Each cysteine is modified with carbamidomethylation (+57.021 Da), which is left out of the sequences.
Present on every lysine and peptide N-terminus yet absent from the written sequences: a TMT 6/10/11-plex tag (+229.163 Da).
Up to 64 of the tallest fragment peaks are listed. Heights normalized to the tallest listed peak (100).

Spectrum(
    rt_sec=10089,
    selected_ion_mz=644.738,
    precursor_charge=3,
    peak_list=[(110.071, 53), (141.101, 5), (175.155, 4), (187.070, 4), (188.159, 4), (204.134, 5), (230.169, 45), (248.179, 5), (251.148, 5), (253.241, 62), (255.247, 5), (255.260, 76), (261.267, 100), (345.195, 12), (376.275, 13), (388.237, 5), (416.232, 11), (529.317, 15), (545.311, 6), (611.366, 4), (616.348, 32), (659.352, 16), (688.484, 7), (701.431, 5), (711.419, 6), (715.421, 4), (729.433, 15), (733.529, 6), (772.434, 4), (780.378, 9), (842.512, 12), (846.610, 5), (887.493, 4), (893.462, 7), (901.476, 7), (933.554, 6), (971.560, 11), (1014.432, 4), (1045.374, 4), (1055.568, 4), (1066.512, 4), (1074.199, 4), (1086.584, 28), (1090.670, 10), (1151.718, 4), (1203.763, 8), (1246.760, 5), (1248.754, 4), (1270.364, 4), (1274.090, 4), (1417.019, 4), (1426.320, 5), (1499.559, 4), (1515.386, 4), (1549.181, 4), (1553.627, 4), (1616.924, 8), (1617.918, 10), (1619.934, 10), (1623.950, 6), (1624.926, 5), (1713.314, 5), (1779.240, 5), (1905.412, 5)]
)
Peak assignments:
- 376.275: y1
- 733.529: y2
- 846.610: y3
- 1090.670: y5
- 1203.763: y6
- 345.195: b1
- 416.232: b2
- 529.317: b3
- 616.348: b4
- 729.433: b5
- 842.512: b6
- 971.560: b7
- 1086.584: b8
- 711.419: b5-H2O
- 388.237: a2
- 701.431: a5
- 230.169: tag ion
What it could be: {"DALSIIEDIKK": 0.99}
Modified residues: only the fixed ones
Formula: C79[13C]12H157N16[15N]3O25
Explained intensity: 31%
Bond coverage: 10 of 10
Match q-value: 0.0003

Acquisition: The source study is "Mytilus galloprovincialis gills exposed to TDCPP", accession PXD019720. Source organism: Mytilus galloprovincialis. Peptides were produced with trypsin as the protease. Instrument used: LTQ Orbitrap Elite.